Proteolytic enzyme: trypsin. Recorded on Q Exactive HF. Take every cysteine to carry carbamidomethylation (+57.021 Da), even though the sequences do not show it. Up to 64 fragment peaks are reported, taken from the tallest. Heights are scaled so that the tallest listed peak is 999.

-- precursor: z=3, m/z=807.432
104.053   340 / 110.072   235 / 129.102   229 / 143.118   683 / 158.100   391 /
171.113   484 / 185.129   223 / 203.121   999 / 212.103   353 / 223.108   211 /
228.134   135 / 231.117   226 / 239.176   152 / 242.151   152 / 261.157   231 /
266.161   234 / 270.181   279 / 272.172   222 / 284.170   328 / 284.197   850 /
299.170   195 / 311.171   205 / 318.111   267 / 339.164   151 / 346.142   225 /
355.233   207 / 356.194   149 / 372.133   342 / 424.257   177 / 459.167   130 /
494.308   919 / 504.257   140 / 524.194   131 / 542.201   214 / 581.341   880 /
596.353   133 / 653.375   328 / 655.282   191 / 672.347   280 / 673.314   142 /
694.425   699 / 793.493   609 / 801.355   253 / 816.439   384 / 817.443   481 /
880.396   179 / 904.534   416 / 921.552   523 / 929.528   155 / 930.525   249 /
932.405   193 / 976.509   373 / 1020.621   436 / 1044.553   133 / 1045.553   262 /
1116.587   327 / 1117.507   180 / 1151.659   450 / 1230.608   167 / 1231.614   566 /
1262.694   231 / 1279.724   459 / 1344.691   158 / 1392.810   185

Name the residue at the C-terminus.
K = lysine.

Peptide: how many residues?
The peptide has 22 residues.

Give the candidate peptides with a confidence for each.
GIIANPNCSTIQMVQVLSPLHK
Assignment confidence: 0.99

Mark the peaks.
203.121 (internal MV-CO), 494.308 (y4), 581.341 (y5), 284.197 (b3), 694.425 (y6), 143.118 (a2), 793.493 (y7), 921.552 (y8), 171.113 (b2), 1279.724 (y11), 1151.659 (y10), 1020.621 (y9), 904.534 (y8-NH3), 976.509 (y17++), 212.103 (internal NP), 372.133 (internal PNC), 104.053 (imm. M), 284.170 (y2), 1116.587 (y20-H2O++), 110.072 (imm. H), 266.161 (y2-H2O), 1262.694 (y11-NH3), 129.102 (y1-H2O), 231.117 (internal MV), 185.129 (internal IA), 355.233 (b4), 299.170 (internal IAN), 1392.810 (y12), 242.151 (internal IQ), 228.134 (internal VQ), 459.167 (internal PNCS)
Probably co-isolated: VGLLDADIYGPNIPR/2 at m/z 806.94, with 270.181 (b3), 272.172 (y2), 596.353 (y5), 653.375 (y6), 816.439 (y7), 1044.553 (y9), 1230.608 (y11)